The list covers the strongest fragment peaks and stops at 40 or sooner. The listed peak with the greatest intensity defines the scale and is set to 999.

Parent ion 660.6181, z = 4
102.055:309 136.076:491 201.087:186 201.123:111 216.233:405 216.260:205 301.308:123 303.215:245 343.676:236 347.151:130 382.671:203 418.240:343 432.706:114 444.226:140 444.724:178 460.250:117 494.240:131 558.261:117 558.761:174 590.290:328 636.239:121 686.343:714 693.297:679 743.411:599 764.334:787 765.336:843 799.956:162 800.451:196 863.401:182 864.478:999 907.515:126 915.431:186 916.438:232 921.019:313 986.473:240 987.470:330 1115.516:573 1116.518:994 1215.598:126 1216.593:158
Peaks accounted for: y4 = 460.250, y6 = 686.343, y6 2+ = 343.676, b13 2+ = 743.411, b14 2+ = 799.956, b15 2+ = 864.478, b16 2+ = 921.019, E immonium = 102.055, Y immonium = 136.076
Interpretation: IRIIAQRIYGADDIELLPEAQNK
Reliability: 90%
Error: -0.4 ppm | Matched intensity: 31%
Likely co-fragmented peptide: GDYFRYLAEVACGDDRK, charge 3, m/z 659.98; its peaks: y2 = 303.215, y3 = 418.240, y5 = 590.290, y6 = 693.297, y7 = 764.334, y8 = 863.401, b7 = 915.431, b8 = 986.473, b9 = 1115.516

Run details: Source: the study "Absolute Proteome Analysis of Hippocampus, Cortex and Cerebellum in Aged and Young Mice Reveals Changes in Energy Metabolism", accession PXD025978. Species sampled: Mus musculus. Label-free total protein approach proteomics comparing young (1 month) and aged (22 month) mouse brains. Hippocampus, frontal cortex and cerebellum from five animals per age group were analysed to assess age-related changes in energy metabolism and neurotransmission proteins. Sample conditions: strain: C57BL/10J; extract: SDS lysate, MED FASP LysC and trypsin digest. Enzyme used for proteolysis: trypsin. The instrument in this experiment was Q Exactive HF; ions were fragmented by HCD.